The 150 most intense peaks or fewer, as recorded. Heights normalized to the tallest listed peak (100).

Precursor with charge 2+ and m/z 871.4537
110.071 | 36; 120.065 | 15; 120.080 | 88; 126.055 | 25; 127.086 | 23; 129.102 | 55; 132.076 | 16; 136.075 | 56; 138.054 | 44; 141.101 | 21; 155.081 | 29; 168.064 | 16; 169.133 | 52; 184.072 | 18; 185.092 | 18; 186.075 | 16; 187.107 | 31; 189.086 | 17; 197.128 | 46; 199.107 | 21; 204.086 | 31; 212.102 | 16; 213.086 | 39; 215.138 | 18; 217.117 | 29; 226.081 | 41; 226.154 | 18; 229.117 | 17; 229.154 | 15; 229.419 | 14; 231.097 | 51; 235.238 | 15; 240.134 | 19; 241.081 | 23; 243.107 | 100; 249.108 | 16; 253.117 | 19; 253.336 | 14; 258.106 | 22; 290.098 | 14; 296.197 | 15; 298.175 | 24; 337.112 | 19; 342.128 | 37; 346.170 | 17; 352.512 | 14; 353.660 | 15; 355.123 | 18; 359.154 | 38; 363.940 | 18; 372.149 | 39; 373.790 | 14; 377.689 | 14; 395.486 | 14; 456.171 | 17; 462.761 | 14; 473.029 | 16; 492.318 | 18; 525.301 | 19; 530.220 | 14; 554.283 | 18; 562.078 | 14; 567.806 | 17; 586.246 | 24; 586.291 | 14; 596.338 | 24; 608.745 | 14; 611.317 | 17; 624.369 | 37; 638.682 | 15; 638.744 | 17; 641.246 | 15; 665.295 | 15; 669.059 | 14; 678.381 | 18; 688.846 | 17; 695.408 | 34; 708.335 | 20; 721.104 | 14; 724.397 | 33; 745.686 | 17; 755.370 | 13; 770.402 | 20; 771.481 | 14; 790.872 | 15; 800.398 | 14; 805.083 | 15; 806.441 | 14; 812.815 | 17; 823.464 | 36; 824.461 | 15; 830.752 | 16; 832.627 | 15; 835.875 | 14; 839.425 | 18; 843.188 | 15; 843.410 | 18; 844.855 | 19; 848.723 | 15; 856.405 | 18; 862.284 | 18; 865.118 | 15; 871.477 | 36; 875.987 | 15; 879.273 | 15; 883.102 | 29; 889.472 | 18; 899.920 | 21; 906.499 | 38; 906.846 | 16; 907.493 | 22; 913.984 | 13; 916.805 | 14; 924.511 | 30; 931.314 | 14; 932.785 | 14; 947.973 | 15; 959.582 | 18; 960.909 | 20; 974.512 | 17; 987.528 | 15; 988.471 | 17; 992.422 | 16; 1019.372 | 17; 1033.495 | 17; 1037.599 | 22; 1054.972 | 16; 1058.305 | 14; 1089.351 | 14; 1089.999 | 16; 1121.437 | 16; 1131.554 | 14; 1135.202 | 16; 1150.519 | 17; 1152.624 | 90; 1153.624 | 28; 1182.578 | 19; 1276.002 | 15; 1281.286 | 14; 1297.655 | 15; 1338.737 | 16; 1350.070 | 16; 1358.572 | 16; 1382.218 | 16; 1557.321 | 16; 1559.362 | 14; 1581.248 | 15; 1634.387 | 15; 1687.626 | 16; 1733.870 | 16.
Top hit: VPVTLNAQTIDVNQET
P(correct): 99%
Not ruled out: none close
Molecular formula: C74H124N20O28 | Theoretical neutral mass: 1740.8894 Da | Precursor mass error: +2.0 ppm | Matched intensity: 22% | From protein: Complement C5 (C5, P01031) | Protein positions: 386-401 | Taxon: Homo sapiens | Order not shown by the fragments: V1-P2, T4-N6, V12-Q14
Explained peaks: 120.065 y1 | 249.108 y2 | 197.128 b2 | 296.197 b3 | 624.369 b6 | 695.408 b7 | 823.464 b8 | 924.511 b9 | 1037.599 b10 | 1152.624 b11 | 231.097 y2-H2O | 359.154 y3-H2O | 492.318 b5-H2O | 678.381 b7-NH3 | 806.441 b8-NH3 | 906.499 b9-H2O | 169.133 a2 | 298.175 int PVT | 372.149 int NQE | 525.301 int PVTLN | 596.338 int PVTLNA | 824.461 b8 13C | 1153.624 b11 13C

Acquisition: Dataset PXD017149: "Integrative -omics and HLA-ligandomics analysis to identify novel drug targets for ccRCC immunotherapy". The sample derives from Homo sapiens. Sample conditions: material: tumor tissue; clinical group: clear cell renal cell carcinoma; extract: HLA class II peptides (Tü39 and L243 immunoprecipitation). The spectra come from peptides that were not subjected to protease digestion. The instrument was LTQ Orbitrap, and the fragmentation method was HCD.